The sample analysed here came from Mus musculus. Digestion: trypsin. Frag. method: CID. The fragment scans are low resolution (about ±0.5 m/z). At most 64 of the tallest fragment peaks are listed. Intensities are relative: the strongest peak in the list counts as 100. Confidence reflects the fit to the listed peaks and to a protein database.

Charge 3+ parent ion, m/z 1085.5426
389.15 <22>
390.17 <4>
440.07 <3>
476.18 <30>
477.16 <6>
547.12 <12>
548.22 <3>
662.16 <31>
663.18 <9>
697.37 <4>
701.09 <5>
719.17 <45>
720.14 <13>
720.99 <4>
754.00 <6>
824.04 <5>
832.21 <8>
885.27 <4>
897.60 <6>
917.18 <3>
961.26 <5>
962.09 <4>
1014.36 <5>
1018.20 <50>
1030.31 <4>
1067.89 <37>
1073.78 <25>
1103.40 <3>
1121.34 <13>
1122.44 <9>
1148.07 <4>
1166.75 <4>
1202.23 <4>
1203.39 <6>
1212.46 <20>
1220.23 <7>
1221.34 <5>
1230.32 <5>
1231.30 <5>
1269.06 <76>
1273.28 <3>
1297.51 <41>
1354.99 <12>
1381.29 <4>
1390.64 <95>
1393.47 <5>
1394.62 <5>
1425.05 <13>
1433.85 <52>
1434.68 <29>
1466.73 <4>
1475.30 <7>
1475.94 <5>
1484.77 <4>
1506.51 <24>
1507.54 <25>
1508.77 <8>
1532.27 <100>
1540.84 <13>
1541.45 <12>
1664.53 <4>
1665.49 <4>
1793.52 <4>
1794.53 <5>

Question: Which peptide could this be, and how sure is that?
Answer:
- (+229.16)-VLC(+57.02)SPVESEYISAEQIVC(+57.02)EIGDASTLR | 99%

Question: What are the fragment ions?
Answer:
389.15 y3
390.17 y3 iso1
476.18 y4
477.16 y4 iso1
547.12 y5
548.22 y5 iso1
662.16 y6
663.18 y6 iso1
719.17 y7
720.14 y7 iso1
832.21 y8
885.27 b6
1014.36 b7
1018.20 b16^2+
1067.89 b17^2+
1103.40 y10-H2O
1121.34 y10
1122.44 y10 iso1
1212.46 b9-H2O or b19^2+
1230.32 b9
1269.06 b20^2+
1297.51 b21^2+
1354.99 b22^2+
1390.64 b23^2+
1393.47 b10
1394.62 b10 iso1
1425.05 b24-H2O^2+ or b24-NH3^2+
1433.85 b24^2+
1506.51 b11
1507.54 b11 iso1
1540.84 b26^2+
1664.53 b13
1665.49 b13 iso1

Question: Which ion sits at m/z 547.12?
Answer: It is y5 at m/z 547.12: the last 5 residues (ASTLR), charge 1+.